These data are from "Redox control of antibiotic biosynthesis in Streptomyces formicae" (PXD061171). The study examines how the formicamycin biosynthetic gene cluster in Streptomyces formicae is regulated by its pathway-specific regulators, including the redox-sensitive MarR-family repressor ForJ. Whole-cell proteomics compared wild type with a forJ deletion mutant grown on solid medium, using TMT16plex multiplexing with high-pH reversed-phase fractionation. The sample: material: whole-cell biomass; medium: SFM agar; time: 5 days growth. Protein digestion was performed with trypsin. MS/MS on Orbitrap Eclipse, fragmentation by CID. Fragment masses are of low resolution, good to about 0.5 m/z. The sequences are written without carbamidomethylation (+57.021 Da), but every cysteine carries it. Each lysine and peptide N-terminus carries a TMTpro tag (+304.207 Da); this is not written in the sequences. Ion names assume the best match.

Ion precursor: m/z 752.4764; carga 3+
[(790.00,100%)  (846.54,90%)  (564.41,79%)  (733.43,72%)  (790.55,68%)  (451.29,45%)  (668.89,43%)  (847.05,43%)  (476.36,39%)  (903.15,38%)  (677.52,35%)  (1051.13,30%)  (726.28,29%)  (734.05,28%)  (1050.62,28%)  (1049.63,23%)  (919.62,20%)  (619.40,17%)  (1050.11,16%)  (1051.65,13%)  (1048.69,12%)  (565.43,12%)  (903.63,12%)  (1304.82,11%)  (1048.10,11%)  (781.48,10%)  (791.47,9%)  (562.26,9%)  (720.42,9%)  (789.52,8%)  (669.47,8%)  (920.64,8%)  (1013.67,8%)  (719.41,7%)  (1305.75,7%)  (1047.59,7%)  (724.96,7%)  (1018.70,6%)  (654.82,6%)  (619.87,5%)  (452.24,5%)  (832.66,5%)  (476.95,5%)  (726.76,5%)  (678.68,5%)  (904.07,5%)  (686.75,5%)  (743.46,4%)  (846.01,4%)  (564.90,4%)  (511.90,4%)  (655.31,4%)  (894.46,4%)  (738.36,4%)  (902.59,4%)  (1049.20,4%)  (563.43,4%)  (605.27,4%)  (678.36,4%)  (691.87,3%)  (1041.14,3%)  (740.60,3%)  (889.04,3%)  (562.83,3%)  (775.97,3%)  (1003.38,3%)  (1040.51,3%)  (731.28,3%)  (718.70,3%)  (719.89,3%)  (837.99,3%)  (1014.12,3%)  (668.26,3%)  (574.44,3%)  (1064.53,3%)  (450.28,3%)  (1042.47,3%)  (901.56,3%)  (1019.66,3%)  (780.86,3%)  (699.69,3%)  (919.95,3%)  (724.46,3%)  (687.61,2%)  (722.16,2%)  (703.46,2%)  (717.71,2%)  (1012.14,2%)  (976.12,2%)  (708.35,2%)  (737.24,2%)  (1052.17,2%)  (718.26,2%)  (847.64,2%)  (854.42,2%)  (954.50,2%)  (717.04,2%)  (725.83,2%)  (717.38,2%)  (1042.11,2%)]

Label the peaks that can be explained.
| m/z | ion |
|---|---|
| 451.29 | y1 |
| 452.24 | y1 iso1 |
| 476.36 | b3(2+) |
| 562.26 | b5(2+) |
| 564.41 | y2 |
| 619.40 | b6(2+) |
| 668.89 | b7(2+) |
| 677.52 | y3 |
| 678.36 | y3 iso1 |
| 733.43 | b8(2+) |
| 790.00 | b9(2+) |
| 790.55 | y4 |
| 791.47 | y4 iso1 |
| 846.54 | b10(2+) |
| 903.15 | b11(2+) |
| 919.62 | y5 |
| 1018.70 | y6 |
| 1019.66 | y6 iso1 |
| 1304.82 | y9 |
| 1305.75 | y9 iso1 |

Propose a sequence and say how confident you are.
- KVDATNVELILK	confident, 99%

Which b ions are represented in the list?
b3, b5, b6, b7, b8, b9, b10 and b11.

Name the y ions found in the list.
y1, y2, y3, y4, y5, y6 and y9.

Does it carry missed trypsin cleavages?
The count is 1, after K1.